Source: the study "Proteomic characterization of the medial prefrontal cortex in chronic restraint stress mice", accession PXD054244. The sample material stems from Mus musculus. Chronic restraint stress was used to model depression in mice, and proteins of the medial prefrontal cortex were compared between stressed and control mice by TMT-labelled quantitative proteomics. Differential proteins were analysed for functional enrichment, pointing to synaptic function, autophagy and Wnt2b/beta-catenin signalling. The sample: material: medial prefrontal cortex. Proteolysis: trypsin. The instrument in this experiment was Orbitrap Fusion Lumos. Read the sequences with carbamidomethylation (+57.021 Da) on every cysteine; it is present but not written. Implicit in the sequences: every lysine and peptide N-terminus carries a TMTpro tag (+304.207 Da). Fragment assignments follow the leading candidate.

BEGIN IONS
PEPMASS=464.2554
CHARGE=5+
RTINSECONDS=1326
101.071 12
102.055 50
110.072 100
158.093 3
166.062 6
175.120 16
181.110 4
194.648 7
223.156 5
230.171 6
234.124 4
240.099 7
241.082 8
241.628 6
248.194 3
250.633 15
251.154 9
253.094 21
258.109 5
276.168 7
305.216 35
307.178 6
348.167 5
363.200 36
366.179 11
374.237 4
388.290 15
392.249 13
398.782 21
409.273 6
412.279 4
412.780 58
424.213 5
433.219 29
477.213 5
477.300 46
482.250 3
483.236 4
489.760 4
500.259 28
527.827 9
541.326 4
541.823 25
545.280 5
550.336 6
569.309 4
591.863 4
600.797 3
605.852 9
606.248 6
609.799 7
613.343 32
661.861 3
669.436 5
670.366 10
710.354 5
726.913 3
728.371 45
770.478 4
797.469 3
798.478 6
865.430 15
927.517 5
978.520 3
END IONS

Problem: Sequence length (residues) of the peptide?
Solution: 14 residues long.

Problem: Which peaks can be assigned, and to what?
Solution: 101.071 = imm. Q; 102.055 = imm. E; 110.072 = imm. H; 158.093 = y1-NH3; 175.120 = y1; 240.099 = internal EQ-H2O; 241.628 = y4-H2O++; 250.633 = y4++; 253.094 = internal HD; 258.109 = internal EQ; 276.168 = y2; 305.216 = whole tag; 307.178 = y5++; 363.200 = y3; 366.179 = internal LHD; 392.249 = b1; 412.780 = b2++; 424.213 = y7-H2O++; 433.219 = y7++; 477.300 = b3++; 482.250 = y4-H2O; 483.236 = y4-NH3; 489.760 = y8++; 500.259 = y4; 541.823 = b4++; 545.280 = y9-H2O++; 605.852 = b5++; 609.799 = y10-NH3++; 613.343 = y5; 661.861 = b6-NH3++; 710.354 = y6-H2O; 726.913 = b7++; 728.371 = y6; 865.430 = y7; 978.520 = y8

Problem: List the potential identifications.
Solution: SKEEQELHDIHSTR
ID confidence: almost certain, 99%
Runners-up: nothing close

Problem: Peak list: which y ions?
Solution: y1, y2, y3, y4, y5, y6, y7 and y8.